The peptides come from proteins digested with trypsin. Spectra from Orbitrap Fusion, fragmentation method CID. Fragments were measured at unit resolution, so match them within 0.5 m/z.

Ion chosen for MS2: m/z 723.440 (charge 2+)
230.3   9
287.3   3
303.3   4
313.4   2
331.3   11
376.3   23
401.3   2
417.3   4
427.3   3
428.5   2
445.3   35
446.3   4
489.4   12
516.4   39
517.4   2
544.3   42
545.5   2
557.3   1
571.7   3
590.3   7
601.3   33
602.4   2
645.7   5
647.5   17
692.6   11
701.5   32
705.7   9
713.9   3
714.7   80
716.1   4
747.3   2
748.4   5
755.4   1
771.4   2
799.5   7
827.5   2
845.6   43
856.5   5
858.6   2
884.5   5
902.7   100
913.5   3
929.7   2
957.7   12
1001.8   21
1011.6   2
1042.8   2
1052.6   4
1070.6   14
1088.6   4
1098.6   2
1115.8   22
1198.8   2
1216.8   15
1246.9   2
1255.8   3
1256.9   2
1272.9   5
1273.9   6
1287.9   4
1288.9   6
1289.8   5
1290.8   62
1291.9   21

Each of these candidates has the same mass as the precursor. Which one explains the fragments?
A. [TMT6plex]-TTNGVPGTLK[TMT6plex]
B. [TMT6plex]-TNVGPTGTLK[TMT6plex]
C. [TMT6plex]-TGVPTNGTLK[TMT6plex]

B.

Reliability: 0.99
Interpreted peaks: 902.7 y_7, 714.7 p-H2O 2+, 845.6 y_6, 544.3 b_3, 516.4 a_3, 445.3 b_2, 601.3 b_4, 376.3 y_1, 1115.8 y_9, 1001.8 y_8, 647.5 y_4, 1070.6 b_9, 957.7 b_8, 489.4 y_2, 331.3 b_1, 590.3 y_3, 799.5 b_6, 884.5 y_7-H2O, 748.4 y_5, 856.5 b_7, 446.3 b_2 M+1, 417.3 a_2, 303.3 a_1, 1052.6 b_9-H2O, 427.3 b_2-H2O, 827.5 y_6-H2O, 602.4 b_4 M+1, 545.5 b_3 M+1